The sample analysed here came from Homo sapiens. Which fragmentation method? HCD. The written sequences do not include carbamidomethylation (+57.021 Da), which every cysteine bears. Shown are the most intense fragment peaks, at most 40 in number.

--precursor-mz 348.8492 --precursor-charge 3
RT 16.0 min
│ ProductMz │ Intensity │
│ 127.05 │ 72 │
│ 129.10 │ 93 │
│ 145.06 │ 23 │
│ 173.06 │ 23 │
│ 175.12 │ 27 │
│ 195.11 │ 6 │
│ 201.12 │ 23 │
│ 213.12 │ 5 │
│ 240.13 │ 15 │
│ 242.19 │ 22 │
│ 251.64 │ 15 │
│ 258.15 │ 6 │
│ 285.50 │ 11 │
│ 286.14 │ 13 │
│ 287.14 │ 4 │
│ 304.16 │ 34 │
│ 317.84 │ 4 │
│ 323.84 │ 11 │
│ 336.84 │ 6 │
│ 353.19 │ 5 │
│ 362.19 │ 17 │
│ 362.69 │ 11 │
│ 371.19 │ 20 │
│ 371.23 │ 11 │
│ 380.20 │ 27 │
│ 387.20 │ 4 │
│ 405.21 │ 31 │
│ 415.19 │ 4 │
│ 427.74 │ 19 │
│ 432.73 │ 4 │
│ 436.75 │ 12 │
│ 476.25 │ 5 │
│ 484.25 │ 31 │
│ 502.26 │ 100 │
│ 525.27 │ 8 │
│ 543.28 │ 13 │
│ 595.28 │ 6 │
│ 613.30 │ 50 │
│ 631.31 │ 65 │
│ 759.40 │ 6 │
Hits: {"GDLKEPTER": "very high"}
Modifications: none
Precursor error: +1.0 ppm
From protein: Carbohydrate sulfotransferase 8 (CHST8, Q9H2A9)
Protein positions: 66-74
Order not shown by the fragments: G1-D2
Fragment matches: y4 = 502.26 | y5 = 631.31 | y5-18 = 613.30 | y2 = 304.16 | y4-18 = 484.25 | y3 = 405.21 | y1 = 175.12 | y6^2+ = 380.20 | a2 = 145.06 | b2 = 173.06 | int(LK) = 242.19 | b7^2+ = 371.19 | y7-18^2+ = 427.74 | y4^2+ = 251.64 | b5 = 543.28 | b3 = 286.14 | y7^2+ = 436.75 | int(LKE) = 371.23 | b5-18 = 525.27 | y6 = 759.40 | a3 = 258.15 | y2-17 = 287.14 | y3-18 = 387.20